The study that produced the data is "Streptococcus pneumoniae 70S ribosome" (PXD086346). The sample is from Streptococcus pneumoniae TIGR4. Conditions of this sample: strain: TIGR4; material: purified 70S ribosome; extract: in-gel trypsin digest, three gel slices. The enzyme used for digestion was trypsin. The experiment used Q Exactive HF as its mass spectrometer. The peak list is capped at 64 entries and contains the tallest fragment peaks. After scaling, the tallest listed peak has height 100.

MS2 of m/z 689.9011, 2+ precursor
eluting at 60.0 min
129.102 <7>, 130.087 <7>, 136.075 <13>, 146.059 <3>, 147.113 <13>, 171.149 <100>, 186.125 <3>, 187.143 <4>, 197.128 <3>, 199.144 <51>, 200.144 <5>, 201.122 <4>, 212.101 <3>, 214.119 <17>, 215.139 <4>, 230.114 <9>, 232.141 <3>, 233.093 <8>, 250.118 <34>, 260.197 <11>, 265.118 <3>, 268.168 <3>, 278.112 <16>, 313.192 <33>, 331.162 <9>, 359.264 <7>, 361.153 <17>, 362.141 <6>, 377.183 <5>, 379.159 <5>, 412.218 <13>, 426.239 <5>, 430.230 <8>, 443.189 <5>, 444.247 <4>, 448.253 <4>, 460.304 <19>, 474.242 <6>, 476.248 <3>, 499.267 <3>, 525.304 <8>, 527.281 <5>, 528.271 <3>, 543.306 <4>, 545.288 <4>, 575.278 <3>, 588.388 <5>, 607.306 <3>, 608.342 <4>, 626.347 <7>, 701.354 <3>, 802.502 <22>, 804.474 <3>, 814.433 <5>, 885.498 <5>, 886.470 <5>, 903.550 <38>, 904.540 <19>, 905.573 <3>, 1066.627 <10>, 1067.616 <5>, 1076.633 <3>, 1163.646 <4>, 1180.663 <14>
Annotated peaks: y1 +K (147.113); y2 +I (260.197); y3 +V (359.264); y7 (802.502); y8 +T (903.550); y9 +Y (1066.627); y10 +N (1180.663); b2 +VV (199.144); b3 +N (313.192); b4 +Y (476.248); y1-H2O (129.102); y1-NH3 (130.087); y9-NH3++ (525.304); y10-NH3 (1163.646); a2 (171.149); a4 (448.253); internal VN-CO (186.125); internal TI-CO (187.143); internal TI-H2O (197.128); internal TV (201.122); internal VN (214.119); internal TI (215.139); internal TQ (230.114); internal NY-CO (250.118); internal YT (265.118); internal NY (278.112); internal TQT (331.162); internal NYT-H2O (361.153); internal VNY (377.183); internal NYT (379.159); internal TQTV (430.230); internal TITQ (444.247); imm Y (136.075)
Likeliest peptide: VVNYTITQTVIK (confidence 99%)
Modified residues: none | Formula: C63H107N15O19 | Monoisotopic mass: 1377.7868 Da | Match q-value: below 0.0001 | Protein match: Ribonuclease R (rnr, A0A0H2UPW1) | Position in protein: 355-366 | Protein's organism: Streptococcus pneumoniae | Stretches of unproven order: I6-T9